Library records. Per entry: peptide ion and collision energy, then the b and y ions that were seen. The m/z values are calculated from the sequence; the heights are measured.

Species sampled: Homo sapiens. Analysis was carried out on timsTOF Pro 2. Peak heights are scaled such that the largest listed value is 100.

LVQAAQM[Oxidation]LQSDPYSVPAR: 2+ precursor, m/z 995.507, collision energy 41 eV
341.2183/21 [b3]
343.2088/100 [y3]
412.2554/34 [b4]
442.2773/33 [y4]
483.2926/24 [b5]
529.3093/34 [y5]
611.3511/31 [b6]
758.3865/12 [b7]
789.4254/51 [y7]
871.4706/63 [b8]
904.4523/17 [y8]
991.4843/21 [y9]
999.5292/23 [b9]
1086.5612/21 [b10]
1119.5430/23 [y10]
1201.5881/22 [b11]
1232.6270/11 [y11]
1507.7209/21 [y13]
1548.7363/6 [b14]
1647.8047/6 [b15]

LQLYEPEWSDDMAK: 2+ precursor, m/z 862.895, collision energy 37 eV
242.1499/48 [b2]
355.2340/49 [b3]
464.2173/53 [y4]
518.2973/66 [b4]
647.3399/85 [b5]
666.2763/60 [y6]
744.3926/26 [b6]
852.3557/45 [y7]
981.3982/37 [y8]
1059.5145/20 [b8]
1078.4509/100 [y9]
1207.4935/43 [y10]
1370.5569/34 [y11]
1483.6410/34 [y12]

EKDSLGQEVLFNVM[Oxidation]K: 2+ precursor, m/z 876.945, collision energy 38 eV
758.3679/63 [b7]
767.4120/30 [y6]
866.4804/100 [y7]
887.4105/53 [b8]
986.4789/57 [b9]
995.5230/61 [y8]

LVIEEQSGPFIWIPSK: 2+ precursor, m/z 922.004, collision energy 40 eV
326.2438/33 [b3]
331.1976/100 [y3]
444.2816/57 [y4]
455.2864/33 [b4]
584.3290/29 [b5]
630.3610/30 [y5]
712.3876/9 [b6]
743.4450/32 [y6]
799.4196/33 [b7]
856.4411/14 [b8]
987.5662/23 [y8]
1044.5876/26 [y9]
1100.5623/7 [b10]
1131.6198/21 [y10]
1213.6464/19 [b11]
1259.6783/6 [y11]
1388.7208/11 [y12]
1399.7256/22 [b12]
1512.8097/11 [b13]

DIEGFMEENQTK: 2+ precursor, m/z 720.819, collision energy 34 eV
229.1183/40 [b2]
358.1609/34 [b3]
376.2191/3 [y3]
415.1823/21 [b4]
490.2620/14 [y4]
562.2507/56 [b5]
619.3046/70 [y5]
693.2913/17 [b6]
748.3472/100 [y6]
822.3339/23 [b7]
879.3876/64 [y7]
951.3764/17 [b8]
1026.4561/24 [y8]
1065.4193/24 [b9]
1083.4775/36 [y9]
1212.5201/23 [y10]

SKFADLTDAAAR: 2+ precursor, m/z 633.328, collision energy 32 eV
216.1343/34 [b2]
363.2027/21 [b3]
388.2303/17 [y4]
434.2398/29 [b4]
503.2572/23 [y5]
549.2667/45 [b5]
604.3049/55 [y6]
662.3508/21 [b6]
717.3890/41 [y7]
763.3985/4 [b7]
832.4159/20 [y8]
878.4254/14 [b8]
903.4531/57 [y9]
949.4625/9 [b9]
1020.4996/10 [b10]
1050.5215/100 [y10]
1178.6165/4 [y11]

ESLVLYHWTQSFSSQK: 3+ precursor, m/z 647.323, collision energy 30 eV
330.1660/62 [b3]
429.2344/21 [b4]
449.2354/18 [y4]
618.2938/67 [y10(2+)]
683.3359/38 [y6]
699.8255/57 [y11(2+)]
756.3675/100 [y12(2+)]
805.9017/84 [y13(2+)]
811.3945/23 [y7]
862.4437/48 [y14(2+)]
905.9598/9 [y15(2+)]
912.4421/55 [y8]
1098.5215/39 [y9]
1235.5803/38 [y10]